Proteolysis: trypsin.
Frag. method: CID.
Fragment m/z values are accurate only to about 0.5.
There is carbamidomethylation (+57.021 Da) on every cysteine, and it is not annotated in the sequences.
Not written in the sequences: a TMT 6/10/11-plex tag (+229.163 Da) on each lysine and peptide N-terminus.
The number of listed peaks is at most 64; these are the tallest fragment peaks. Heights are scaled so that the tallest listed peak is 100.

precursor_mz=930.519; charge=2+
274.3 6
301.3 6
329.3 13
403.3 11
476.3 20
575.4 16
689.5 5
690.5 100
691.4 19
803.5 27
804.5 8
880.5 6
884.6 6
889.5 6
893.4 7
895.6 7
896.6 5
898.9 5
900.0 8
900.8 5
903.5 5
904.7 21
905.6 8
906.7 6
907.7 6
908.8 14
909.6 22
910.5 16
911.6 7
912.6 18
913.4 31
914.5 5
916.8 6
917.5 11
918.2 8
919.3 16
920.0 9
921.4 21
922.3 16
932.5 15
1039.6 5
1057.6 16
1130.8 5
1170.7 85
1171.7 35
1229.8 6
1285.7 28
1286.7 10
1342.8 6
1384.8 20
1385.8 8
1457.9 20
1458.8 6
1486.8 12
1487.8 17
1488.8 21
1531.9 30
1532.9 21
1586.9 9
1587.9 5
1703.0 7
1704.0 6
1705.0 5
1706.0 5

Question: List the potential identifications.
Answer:
1) VFVDLEPTVIDEVR, secure

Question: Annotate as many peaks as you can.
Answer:
ion	m/z
b4	690.5
y10	1170.7
y10 13C	1171.7
y13	1531.9
y11	1285.7
b5	803.5
y13 13C	1532.9
a6	904.7
precursor-H2O²⁺	921.4
b2	476.3
b11	1457.9
y12	1384.8
b4 13C	691.4
y9	1057.6
b3	575.4
b6	932.5
b1	329.3
y3	403.3
y11 13C	1286.7
b12	1586.9
b5 13C	804.5
y12 13C	1385.8
b11 13C	1458.8
a1	301.3
b9	1229.8
y2	274.3
b10	1342.8
b12 13C	1587.9
b8	1130.8
y9-H2O	1039.6